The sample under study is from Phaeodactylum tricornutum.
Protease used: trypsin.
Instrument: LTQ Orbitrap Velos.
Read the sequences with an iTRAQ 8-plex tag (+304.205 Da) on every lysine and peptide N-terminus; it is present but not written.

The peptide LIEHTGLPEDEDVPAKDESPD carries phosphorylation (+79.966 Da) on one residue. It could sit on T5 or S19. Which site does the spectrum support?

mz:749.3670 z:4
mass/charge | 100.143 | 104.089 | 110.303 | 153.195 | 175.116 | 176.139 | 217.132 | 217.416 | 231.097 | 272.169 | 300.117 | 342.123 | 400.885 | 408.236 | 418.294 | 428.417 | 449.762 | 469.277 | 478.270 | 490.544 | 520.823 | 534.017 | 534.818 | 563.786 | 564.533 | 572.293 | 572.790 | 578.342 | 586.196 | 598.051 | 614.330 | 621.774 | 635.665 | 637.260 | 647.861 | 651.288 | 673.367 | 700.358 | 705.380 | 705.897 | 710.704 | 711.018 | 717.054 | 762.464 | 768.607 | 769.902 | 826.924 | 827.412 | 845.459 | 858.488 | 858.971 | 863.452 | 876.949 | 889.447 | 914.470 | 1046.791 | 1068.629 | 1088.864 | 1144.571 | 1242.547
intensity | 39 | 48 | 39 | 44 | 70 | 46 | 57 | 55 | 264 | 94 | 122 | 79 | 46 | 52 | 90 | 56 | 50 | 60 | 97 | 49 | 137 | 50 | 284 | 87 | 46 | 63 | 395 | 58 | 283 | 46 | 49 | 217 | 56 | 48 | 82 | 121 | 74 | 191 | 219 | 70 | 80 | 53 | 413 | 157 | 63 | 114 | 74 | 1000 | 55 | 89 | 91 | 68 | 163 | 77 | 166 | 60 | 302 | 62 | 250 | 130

The ions b7++ at 534.818, b12++ at 827.412 and b7+ at 1068.629 fit S19 and not T5. The peptide is LIEHTGLPEDEDVPAKDES(ph)PD, with the modification on S19.

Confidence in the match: secure, 99%
Assigned peaks: 231.097 (y2+) | 1242.547 (y8+) | 621.774 (y8++) | 418.294 (b1+) | 449.762 (b5++) | 478.270 (b6++) | 1068.629 (b7+) | 534.818 (b7++) | 647.861 (b9++) | 705.380 (b10++) | 769.902 (b11++) | 827.412 (b12++) | 876.949 (b13++) | 300.117 (y3-H3PO4+) | 1144.571 (y8-H3PO4+) | 572.790 (y8-H3PO4++) | 469.277 (b6-H2O++) | 586.196 (internal PEDED) | 845.459 (internal PAKDE)